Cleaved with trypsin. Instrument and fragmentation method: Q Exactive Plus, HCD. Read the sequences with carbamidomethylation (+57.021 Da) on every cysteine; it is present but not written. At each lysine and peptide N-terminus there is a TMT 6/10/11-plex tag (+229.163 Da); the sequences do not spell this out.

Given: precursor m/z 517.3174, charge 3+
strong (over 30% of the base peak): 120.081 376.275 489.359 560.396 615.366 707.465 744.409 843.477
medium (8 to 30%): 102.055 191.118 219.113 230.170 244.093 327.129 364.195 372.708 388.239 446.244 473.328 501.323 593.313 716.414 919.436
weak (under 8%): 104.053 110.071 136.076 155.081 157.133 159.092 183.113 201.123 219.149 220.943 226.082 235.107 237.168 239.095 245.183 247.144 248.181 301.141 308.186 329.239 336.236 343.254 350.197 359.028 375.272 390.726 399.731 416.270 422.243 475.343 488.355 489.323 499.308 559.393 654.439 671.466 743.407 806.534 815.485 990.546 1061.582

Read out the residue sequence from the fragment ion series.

Precursor: m/z 517.3174; charge: 3+; neutral mass: 1548.930 Da.

y series, read from the C-terminus, beginning at water plus a proton (19.018):
y1 376.275: +357.257 = K(+229.16)
y2 489.359: +113.084 = L/I
y3 560.396: +71.037 = A
y4 707.465: +147.069 = F
y5 806.534: +99.069 = V
From the last y ion to the whole peptide (MH+): 743.40 = a gap that this step does not resolve

We read the b series from the N-terminus, starting from a proton (1.007):
b2 388.239: +387.232 = a gap consistent with A + S, or G + T, after taking off the terminal +229.16
b3 501.323: +113.084 = L/I
b4 615.366: +114.043 = N
b5 744.409: +129.043 = E
b6 843.477: +99.068 = V
b7 990.546: +147.069 = F
b8 1061.582: +71.036 = A
Last b -> MH+ - H2O (whole peptide): 470.35 = a gap consistent with K(+229.16) + L/I

Combined: [gap 387.232]LNEVFALK. These steps give only the mass of each gap. Leu and Ile weigh the same, so both are written L.

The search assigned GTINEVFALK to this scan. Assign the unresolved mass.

387.232 Da is (+229.16)-GT, whose residues add up to 387.232.
The peptide's calculated mass is 1548.928 Da.

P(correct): 99%
Peak identities: 376.275 is y1 | 489.359 is y2 | 245.183 is y2²⁺ | 560.396 is y3 | 707.465 is y4 | 806.534 is y5 | 388.239 is b2 | 501.323 is b3 | 615.366 is b4 | 744.409 is b5 | 843.477 is b6 | 990.546 is b7 | 1061.582 is b8 | 473.328 is a3 | 716.414 is a5 | 815.485 is a6 | 191.118 is internal FA-CO | 219.113 is internal FA | 219.149 is internal VF-CO | 226.082 is internal NE-H2O | 244.093 is internal NE | 247.144 is internal VF | 102.055 is Imm-E | 120.081 is Imm-F | 230.170 is cleaved tag